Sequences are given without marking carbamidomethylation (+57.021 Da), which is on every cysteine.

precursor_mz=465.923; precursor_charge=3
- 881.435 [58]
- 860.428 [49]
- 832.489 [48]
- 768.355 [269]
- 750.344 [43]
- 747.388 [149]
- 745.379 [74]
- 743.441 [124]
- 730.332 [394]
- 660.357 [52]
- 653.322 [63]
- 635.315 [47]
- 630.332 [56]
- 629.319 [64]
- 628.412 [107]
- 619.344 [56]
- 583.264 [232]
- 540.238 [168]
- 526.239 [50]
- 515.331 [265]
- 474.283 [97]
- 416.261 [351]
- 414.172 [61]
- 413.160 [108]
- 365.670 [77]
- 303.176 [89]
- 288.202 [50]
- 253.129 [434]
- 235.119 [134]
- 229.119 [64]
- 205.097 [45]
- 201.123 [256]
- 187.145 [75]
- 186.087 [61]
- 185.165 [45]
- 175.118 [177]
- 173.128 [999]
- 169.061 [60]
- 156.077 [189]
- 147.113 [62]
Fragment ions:
y1: 175.118
y2: 303.176
y3: 416.261
y4: 515.331
b5: 540.238
y5: 628.412
b6-18: 635.315
b6: 653.322
y6: 743.441
b7-18: 750.344
b7: 768.355
b8: 881.435
What it could be: {"HSVSELDLVLQR": 0.99}
Modifications: none
Theoretical neutral mass: 1394.7518 Da
Matched intensity: 30%
Observed mass: 1394.747 Da
Residues the ladder does not order: H1-E5

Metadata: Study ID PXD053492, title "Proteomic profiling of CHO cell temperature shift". Origin (species): Cricetulus griseus. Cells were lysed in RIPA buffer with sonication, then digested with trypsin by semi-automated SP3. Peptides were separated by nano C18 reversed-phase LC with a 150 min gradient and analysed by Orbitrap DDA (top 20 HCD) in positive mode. Digestion of the proteins employed trypsin. Acquisition details: instrument Orbitrap Eclipse, fragmentation HCD.